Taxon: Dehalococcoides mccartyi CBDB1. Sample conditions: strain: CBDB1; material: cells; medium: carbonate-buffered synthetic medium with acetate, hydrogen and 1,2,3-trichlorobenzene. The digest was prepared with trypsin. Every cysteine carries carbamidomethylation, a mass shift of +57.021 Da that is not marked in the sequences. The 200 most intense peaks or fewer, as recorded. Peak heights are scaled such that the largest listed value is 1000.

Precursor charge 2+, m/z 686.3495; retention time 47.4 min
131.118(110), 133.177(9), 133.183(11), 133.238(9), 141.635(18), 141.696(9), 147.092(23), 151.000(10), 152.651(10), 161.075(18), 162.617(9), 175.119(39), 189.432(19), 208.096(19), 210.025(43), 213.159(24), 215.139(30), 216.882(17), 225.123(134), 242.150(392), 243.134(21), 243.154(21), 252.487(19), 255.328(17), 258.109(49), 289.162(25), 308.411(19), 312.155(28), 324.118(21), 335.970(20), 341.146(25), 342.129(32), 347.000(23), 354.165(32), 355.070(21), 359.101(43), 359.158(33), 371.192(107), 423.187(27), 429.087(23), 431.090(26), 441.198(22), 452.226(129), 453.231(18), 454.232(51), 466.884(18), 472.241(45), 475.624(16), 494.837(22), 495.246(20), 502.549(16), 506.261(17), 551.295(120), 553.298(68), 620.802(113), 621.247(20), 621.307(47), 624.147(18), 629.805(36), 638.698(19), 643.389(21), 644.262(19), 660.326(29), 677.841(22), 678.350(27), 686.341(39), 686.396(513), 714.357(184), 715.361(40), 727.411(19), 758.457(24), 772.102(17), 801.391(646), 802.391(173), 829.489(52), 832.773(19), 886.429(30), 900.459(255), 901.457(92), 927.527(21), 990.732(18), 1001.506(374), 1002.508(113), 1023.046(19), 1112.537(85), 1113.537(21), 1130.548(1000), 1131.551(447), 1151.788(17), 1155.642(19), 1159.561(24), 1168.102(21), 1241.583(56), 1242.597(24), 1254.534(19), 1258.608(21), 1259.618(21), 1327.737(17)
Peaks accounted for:
175.119  y1
225.123  b2-NH3
242.150  b2
243.154  b2 13C
258.109  QE internal
289.162  y2
341.146  QET-H2O internal
354.165  b3-NH3
359.158  QET internal
371.192  b3
452.226  y3
453.231  y3 13C
454.232  b4-H2O
472.241  b4
551.295  y4
553.298  b5-H2O
620.802  y10-H2O++
621.307  y10-H2O++ 13C
629.805  y10++
677.841  parent-NH3++
714.357  y5
715.361  y5 13C
801.391  y6
802.391  y6 13C
900.459  y7
901.457  y7 13C
1001.506  y8
1002.508  y8 13C
1112.537  y9-H2O
1113.537  y9-H2O 13C
1130.548  y9
1131.551  y9 13C
1241.583  y10-NH3
1242.597  y10-NH3 13C
1258.608  y10
1259.618  y10 13C
Peptide candidates:
1. LQETVSYVYNR | 0.99
Modifications: none | Precursor mass error: +1.0 ppm | Intensity explained: 73% | Bond coverage: 10 of 10 | Protein: Phenylacetate-coenzyme A ligase (cbdbA988, A0A916KML4) | Order taken from the database: none